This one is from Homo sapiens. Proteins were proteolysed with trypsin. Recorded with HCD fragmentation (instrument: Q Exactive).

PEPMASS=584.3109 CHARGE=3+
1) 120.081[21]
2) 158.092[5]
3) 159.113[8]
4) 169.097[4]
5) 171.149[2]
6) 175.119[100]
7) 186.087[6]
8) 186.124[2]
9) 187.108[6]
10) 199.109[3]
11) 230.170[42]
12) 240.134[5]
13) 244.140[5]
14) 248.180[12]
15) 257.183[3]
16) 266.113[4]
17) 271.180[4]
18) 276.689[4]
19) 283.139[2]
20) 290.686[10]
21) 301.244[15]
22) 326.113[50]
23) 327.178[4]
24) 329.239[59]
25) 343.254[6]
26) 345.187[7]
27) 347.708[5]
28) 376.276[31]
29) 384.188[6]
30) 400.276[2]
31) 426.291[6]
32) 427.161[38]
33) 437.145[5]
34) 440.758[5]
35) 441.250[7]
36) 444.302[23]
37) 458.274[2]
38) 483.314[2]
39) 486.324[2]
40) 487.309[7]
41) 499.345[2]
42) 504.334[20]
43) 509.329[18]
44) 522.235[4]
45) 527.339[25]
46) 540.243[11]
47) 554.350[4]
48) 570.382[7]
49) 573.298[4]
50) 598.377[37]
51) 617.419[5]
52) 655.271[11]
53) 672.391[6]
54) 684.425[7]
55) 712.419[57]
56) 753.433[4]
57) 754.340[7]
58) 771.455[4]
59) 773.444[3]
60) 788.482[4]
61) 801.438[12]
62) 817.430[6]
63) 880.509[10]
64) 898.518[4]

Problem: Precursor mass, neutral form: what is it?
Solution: Subtract 1.00728 from the m/z and multiply the result by 3: 1749.911 Da.

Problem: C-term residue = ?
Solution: The residue is arginine (R).

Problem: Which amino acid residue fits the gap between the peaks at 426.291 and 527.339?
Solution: Subtraction gives 101.048, which matches the residue mass of threonine (T) (101.048).

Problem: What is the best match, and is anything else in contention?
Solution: (+229.16)-VPTANVSVVDLTC(+47.98)R - 0.90

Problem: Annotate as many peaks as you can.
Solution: 175.12 y1, 326.11 y2, 427.16 y3, 540.24 y4, 655.27 y5, 754.34 y6, 329.24 b1, 426.29 b2, 527.34 b3, 598.38 b4, 712.42 b5, 898.52 b7, 158.09 y1-NH3, 522.24 y4-H2O, 509.33 b3-H2O, 880.51 b7-H2O, 301.24 a1, 499.35 a3, 570.38 a4, 684.43 a5, 159.11 int(VS-CO), 169.10 int(VS-H2O), 186.09 int(AN), 187.11 int(VS), 199.11 int(PT), 384.19 int(PTAN), 230.17 cleaved tag

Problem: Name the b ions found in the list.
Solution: b1, b2, b3, b4, b5 and b7.